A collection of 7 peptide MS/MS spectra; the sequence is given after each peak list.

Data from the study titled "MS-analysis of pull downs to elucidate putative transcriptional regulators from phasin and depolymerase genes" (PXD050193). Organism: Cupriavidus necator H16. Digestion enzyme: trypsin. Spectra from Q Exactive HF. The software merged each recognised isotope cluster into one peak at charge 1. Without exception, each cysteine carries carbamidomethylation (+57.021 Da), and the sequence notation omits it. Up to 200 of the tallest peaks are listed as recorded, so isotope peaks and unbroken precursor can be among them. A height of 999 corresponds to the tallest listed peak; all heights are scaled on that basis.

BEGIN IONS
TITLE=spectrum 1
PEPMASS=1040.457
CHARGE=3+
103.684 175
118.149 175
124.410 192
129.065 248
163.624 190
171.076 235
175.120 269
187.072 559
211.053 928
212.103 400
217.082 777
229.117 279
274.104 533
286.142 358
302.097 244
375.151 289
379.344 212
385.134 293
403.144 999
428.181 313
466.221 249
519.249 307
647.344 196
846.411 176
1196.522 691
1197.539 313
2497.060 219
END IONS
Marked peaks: y1 = 175.12; internal-GE = 187.07; internal-PN = 212.10; b2 = 217.08; internal-EV = 229.12; b3 = 274.10; internal-DGE = 302.10; a4 = 375.15; b4-H2O = 385.13; b4 = 403.14; y4 = 519.25; y5 = 647.34; y9 = 1196.52
Sequence: TDGEVADPNSEIAFTM[Oxidation]QTPEYCKNETR, 90%
Mods: oxidation on M16; Chemical formula: C129H199N35O51S2; Intensity explained: 59%; Bonds covered: 7 of 26

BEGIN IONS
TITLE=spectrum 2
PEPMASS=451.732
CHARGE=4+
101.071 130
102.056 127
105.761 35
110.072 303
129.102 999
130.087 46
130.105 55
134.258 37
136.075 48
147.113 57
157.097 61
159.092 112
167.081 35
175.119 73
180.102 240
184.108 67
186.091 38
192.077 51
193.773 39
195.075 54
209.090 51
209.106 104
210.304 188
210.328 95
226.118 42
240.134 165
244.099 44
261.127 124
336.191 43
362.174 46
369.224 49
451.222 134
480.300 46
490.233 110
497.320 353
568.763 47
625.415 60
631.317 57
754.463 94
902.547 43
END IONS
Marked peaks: immonium Q = 101.07; immonium E = 102.06; y1-H2O = 129.10; y1-NH3 = 130.09; y1-H2O 13C = 130.11; y1 = 147.11; b2 = 261.13; b3 = 362.17; b4 = 490.23; y4 = 497.32; y5 = 625.42; y6 = 754.46
Sequence: IM[Oxidation]TQM[Oxidation]QEGVEKPRPK, 99%
Mods: oxidation on M2 and oxidation on M5; Chemical formula: C75H130N22O25S2; Intensity explained: 49%; Bonds covered: 7 of 14

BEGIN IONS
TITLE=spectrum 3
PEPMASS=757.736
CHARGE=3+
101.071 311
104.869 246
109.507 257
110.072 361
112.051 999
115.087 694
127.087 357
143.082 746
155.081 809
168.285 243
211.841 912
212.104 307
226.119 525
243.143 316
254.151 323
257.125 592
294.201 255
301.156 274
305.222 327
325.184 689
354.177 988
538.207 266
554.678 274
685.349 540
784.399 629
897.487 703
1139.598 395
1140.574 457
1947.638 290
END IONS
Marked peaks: immonium Q = 101.07; immonium H = 110.07; a2 = 115.09; internal-PG-CO = 127.09; b2 = 143.08; internal-PG = 155.08; internal-NP = 212.10; internal-PGA = 226.12; internal-VGP = 254.15; b3 = 257.13; b4 = 354.18; y6 = 685.35; y7 = 784.40; y8 = 897.49; y10 = 1139.60
Sequence: AANPGAQVGPVAVNQIVHTSNAR, 90%
Mods: none; Chemical formula: C96H159N33O31; Intensity explained: 59%; Bonds covered: 7 of 22

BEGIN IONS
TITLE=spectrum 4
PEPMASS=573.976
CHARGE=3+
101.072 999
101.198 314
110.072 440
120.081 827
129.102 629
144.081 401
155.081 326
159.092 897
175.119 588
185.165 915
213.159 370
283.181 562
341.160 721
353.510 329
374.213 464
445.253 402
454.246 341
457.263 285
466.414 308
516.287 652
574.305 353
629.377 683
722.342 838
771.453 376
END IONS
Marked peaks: immonium Q = 101.07; immonium H = 110.07; y1 = 175.12; y3 = 374.21; y4 = 445.25; y5 = 516.29; y6 = 629.38; b7 = 722.34; y8 = 771.45
Sequence: VAHDLDAVQAALAAAQR, 90%
Mods: none; Chemical formula: C73H122N24O24; Intensity explained: 42%; Bonds covered: 7 of 16

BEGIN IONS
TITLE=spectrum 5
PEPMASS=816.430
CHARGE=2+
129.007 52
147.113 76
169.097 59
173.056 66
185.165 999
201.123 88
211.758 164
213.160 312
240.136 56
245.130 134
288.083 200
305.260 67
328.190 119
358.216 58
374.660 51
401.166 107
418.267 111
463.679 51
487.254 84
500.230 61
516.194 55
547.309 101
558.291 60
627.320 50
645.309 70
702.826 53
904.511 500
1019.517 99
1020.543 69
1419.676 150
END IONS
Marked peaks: y1 = 147.11; internal-DG = 173.06; a2 = 185.17; internal-SL = 201.12; b2 = 213.16; internal-PF = 245.13; internal-DGD = 288.08; b3 = 328.19; internal-LDGD = 401.17; y4 = 418.27; internal-PFIE = 487.25; b5 = 500.23; y5 = 547.31; internal-PFIEA = 558.29; y8 = 904.51; y13 = 1419.68
Sequence: VLDGDLDPFIEASLK, 99%
Mods: none; Chemical formula: C74H118N16O25; Intensity explained: 77%; Bonds covered: 7 of 14

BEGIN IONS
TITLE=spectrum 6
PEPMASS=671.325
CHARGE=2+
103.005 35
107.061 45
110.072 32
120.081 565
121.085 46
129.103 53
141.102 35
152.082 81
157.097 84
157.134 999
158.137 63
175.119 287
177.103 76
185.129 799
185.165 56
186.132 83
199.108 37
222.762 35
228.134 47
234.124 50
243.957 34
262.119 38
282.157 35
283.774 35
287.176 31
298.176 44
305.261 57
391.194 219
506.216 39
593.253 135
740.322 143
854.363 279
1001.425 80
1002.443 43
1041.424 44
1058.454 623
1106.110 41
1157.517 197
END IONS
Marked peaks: immonium F = 120.08; immonium F 13C = 121.09; internal-VG-CO = 129.10; internal-VG = 157.10; a2 = 157.13; a2 13C = 158.14; y1 = 175.12; b2 = 185.13; b2 13C = 186.13; internal-FN-CO = 234.12; internal-FN = 262.12; y3 = 391.19; y4 = 506.22; y5 = 593.25; y6 = 740.32; y7 = 854.36; y8 = 1001.43; y9-NH3 = 1041.42; y9 = 1058.45; y10 = 1157.52
Sequence: ALVGFNFSDSER, 99%
Mods: none; Chemical formula: C59H88N16O20; Intensity explained: 86%; Bonds covered: 9 of 11

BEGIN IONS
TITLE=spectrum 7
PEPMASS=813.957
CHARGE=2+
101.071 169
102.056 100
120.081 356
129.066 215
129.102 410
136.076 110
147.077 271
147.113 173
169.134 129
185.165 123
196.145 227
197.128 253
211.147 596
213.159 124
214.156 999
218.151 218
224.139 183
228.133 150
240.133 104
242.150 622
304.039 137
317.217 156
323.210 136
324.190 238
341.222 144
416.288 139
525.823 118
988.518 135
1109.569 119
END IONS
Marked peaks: a1 = 101.07; immonium E = 102.06; internal-AG = 129.07; y1-H2O = 129.10; y1 = 147.11; internal-IV-CO = 185.17; internal-IV = 213.16; a2 = 214.16; y2 = 218.15; b2-H2O = 224.14; internal-LN = 228.13; b2 = 242.15; y3 = 317.22; b3-H2O = 323.21; b3-NH3 = 324.19; b3 = 341.22; y4 = 416.29
Sequence: QIVLNAGEEASVVVAK, 90%
Mods: none; Chemical formula: C71H123N19O24; Intensity explained: 63%; Bonds covered: 6 of 15